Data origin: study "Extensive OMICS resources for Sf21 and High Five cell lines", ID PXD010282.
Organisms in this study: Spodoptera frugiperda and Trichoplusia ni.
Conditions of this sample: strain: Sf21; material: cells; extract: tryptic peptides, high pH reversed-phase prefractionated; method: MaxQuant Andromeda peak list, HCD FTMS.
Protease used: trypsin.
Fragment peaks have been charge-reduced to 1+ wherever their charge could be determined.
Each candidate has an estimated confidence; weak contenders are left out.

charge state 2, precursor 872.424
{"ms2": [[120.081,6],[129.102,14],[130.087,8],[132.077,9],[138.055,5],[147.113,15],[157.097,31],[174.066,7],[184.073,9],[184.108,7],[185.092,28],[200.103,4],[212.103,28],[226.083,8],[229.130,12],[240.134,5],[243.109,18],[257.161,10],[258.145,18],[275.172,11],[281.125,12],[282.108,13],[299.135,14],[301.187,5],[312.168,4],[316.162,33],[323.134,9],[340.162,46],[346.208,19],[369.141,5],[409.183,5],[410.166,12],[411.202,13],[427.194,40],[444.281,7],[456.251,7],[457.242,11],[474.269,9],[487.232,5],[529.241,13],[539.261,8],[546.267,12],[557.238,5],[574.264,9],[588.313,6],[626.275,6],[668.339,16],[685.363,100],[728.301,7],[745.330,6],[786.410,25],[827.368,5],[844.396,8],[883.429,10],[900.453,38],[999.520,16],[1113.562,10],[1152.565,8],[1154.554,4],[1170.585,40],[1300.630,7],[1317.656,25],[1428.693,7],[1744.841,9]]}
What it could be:
1. SPNQFGNVNTPNQAQK [confident]
Share of listed intensity explained: 82%
From protein: Replication protein A 32 kDa subunit (LOC118269374, A0A2H1WZS3)
Protein positions: 15-30
Protein's organism: Spodoptera frugiperda
Termini: one end was not made by the enzyme
Marked peaks:
120.08: immonium F
129.10: y(1)-H2O
130.09: y(1)-NH3
147.11: y(1)
157.10: a(2)
184.11: int(PN-CO)
185.09: b(2)
200.10: int(QA)
212.10: int(PN)
243.11: int(NQ)
257.16: y(2)-H2O
258.15: y(2)-NH3
275.17: y(2)
281.13: b(3)-H2O
282.11: b(3)-NH3
299.14: b(3)
340.16: int(PNQ)
346.21: y(3)
409.18: b(4)-H2O
410.17: b(4)-NH3
411.20: int(PNQA)
427.19: b(4)
457.24: y(4)-NH3
474.27: y(4)
487.23: int(PNQF)
539.26: int(PNQAQ)
546.27: a(5)
557.24: b(5)-NH3
574.26: b(5)
588.31: y(5)
668.34: y(6)-NH3
685.36: y(6)
728.30: b(7)-NH3
745.33: b(7)
786.41: y(7)
827.37: b(8)-NH3
844.40: b(8)
883.43: y(8)-NH3
900.45: y(8)
999.52: y(9)
1113.56: y(10)
1170.59: y(11)
1300.63: y(12)-NH3
1317.66: y(12)
1428.69: y(13)-NH3